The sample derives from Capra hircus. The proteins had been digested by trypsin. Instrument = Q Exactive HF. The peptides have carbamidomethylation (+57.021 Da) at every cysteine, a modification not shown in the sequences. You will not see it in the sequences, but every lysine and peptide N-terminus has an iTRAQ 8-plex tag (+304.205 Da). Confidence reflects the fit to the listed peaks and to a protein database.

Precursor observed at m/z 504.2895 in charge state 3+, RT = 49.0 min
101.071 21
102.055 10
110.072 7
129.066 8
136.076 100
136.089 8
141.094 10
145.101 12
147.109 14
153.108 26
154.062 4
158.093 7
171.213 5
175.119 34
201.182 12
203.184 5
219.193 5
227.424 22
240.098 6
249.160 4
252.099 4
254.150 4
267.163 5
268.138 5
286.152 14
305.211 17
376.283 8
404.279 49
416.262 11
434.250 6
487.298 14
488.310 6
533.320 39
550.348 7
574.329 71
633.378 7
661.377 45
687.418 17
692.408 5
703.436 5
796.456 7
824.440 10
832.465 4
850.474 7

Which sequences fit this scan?
VEQYLSAIQR
Chance of being right: 99%

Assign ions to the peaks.
175.119 y1
416.262 y3
487.298 y4
574.329 y5
687.418 y6
850.474 y7
404.279 b1
533.320 b2
661.377 b3
824.440 b4
158.093 y1-NH3
286.152 y2-NH3
832.465 y7-H2O
376.283 a1
633.378 a3
101.071 Imm-Q
102.055 Imm-E
136.076 Imm-Y
305.211 whole tag

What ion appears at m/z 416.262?
m/z 416.262 represents y3, namely the last 3 residues (IQR), charge 1+.

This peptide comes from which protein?
Uncharacterized protein (A0A452DQ73), residues 318 to 327 (not unique: other genes encoding it, 1).